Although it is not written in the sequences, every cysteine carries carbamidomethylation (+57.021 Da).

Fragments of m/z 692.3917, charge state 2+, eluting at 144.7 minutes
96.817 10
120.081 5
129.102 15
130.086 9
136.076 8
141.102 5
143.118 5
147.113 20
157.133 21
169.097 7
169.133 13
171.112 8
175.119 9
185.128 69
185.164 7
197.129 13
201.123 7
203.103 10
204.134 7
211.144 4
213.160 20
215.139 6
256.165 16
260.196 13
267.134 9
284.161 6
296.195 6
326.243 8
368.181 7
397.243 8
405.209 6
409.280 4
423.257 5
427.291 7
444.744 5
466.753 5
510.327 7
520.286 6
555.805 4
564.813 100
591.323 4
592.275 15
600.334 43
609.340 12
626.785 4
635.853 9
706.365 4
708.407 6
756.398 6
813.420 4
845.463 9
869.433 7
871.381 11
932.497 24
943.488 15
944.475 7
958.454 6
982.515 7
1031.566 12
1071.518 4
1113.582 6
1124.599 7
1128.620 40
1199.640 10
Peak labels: y1-H2O at 129.10 | y1-NH3 at 130.09 | Y immonium at 136.08 | int(AP-CO) at 141.10 | y1 at 147.11 | a2 at 157.13 | int(AP) at 169.10 | int(PV-CO) at 169.13 | b2 at 185.13 | int(PV) at 197.13 | b3 at 256.17 | y2 at 260.20 | int(PVS) at 284.16 | y3 at 423.26 | y7++ at 466.75 | int(PVSHV) at 520.29 | y9-H2O++ at 555.81 | y9++ at 564.81 | y10-H2O++ at 591.32 | y10++ at 600.33 | y4 at 609.34 | y11++ at 635.85 | int(PVSHVW) at 706.37 | y5 at 708.41 | y6 at 845.46 | y7 at 932.50 | y8 at 1031.57 | y9 at 1128.62
Assignment: LAAPVSHVWYLK
Estimated confidence: 0.99
Mods: none; Chemical formula: C68H102N16O15; Calculated mass: 1382.7711 Da; Intensity explained: 65%; Residues the ladder does not order: none

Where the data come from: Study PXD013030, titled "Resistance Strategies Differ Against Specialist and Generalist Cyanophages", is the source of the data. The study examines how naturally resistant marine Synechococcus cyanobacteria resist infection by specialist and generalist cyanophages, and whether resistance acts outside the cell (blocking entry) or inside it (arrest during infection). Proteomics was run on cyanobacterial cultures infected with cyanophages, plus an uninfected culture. Sample conditions: organism: Synechococcus; treatment: uninfected. Digest: trypsin. Fragment spectra were generated by HCD and measured on Q Exactive.